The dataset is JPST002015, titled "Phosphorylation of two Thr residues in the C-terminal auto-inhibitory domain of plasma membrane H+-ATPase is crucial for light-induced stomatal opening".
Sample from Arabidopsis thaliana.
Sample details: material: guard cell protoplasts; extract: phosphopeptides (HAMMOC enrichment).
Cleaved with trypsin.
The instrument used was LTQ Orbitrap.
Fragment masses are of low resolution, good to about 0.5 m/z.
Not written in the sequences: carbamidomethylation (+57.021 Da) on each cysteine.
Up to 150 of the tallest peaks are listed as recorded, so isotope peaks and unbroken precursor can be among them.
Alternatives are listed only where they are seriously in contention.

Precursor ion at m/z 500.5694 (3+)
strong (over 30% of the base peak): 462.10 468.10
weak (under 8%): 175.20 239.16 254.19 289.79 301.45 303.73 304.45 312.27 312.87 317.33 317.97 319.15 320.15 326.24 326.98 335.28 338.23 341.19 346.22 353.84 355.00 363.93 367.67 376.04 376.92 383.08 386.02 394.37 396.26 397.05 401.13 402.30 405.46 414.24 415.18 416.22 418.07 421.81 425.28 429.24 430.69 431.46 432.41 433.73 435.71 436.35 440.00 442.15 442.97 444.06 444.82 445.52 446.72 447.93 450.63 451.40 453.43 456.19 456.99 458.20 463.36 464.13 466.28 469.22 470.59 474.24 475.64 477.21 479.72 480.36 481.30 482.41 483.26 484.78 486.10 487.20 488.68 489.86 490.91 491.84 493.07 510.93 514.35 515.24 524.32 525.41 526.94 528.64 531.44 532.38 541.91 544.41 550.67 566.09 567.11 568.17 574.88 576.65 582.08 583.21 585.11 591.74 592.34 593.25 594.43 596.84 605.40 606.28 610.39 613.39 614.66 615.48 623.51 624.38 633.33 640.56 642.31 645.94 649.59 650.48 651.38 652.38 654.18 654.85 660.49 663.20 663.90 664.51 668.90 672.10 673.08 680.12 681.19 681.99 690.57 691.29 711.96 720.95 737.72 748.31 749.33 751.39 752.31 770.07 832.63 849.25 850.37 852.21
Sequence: RPFIHTGS(ph)WYR [95%]
Modified residues: phosphorylation on S8; Molecular formula: C67H95N20O18P; Calculated monoisotopic mass: 1498.6871 Da; Intensity explained: 41%; Bonds covered: 3 of 10; Stretches of unproven order: R1-H5, G7-S8, W9-R11
Peak identities:
mz,ion
468.10,p-98^3+
488.68,b8^2+
440.00,b8-98^2+
376.92,b6^2+
650.48,y5-98
524.32,y3
849.25,y6
751.39,y6-98
850.37,y6 M+1
525.41,y3 M+1
752.31,y6-98 M+1